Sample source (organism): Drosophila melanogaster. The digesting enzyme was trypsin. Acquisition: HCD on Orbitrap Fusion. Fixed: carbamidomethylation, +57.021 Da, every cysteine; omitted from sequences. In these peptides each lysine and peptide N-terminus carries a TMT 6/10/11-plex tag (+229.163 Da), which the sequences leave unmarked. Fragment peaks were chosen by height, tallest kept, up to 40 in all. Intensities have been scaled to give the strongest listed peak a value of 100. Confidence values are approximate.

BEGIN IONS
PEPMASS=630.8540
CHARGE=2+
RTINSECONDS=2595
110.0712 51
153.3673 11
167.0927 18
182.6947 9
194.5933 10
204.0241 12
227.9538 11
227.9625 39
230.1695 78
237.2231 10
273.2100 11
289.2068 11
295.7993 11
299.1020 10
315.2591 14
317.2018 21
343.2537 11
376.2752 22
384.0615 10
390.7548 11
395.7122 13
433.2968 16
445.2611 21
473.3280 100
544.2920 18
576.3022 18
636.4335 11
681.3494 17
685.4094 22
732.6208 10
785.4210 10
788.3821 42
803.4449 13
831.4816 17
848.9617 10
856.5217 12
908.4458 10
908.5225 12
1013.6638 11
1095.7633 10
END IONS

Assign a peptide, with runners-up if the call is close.
SQMPDPK
Confidence in the match: 0.99

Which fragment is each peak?
- y1, 376.2752
- y2, 473.3280
- y4, 685.4094
- b1, 317.2018
- b2, 445.2611
- b3, 576.3022
- b5, 788.3821
- a1, 289.2068
- tag ion, 230.1695